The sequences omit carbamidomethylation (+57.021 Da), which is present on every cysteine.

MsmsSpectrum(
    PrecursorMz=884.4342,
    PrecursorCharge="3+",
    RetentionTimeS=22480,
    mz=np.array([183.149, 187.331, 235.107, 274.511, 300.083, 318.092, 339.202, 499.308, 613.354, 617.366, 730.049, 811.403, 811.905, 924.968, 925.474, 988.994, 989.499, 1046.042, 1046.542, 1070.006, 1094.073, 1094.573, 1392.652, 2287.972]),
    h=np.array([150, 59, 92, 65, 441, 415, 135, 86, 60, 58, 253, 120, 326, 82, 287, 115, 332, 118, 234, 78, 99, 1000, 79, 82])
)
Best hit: DSDFPIQNLPYGIFTSQDNARPR, probable, 90%
Molecular formula: C117H175N33O38; Theoretical neutral mass: 2650.2776 Da; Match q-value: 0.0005; Neutral mass: 2650.281 Da; Order taken from the database: D1-D3, P5-I6, N8-L9, P10-D18, A20-R23
Peaks accounted for:
- y4, 499.308
- y5, 613.354
- y14++, 811.403
- y16++, 924.968
- y17++, 988.994
- y19++, 1094.073
- b3, 318.092
- b3-H2O, 300.083
- internal PIQ, 339.202

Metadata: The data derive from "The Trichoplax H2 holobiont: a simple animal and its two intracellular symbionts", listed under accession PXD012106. Species of origin: Trichoplax sp. H2. Conditions of this sample: material: whole animals. Cleaved with trypsin. Instrument: Q Exactive; fragmentation: HCD.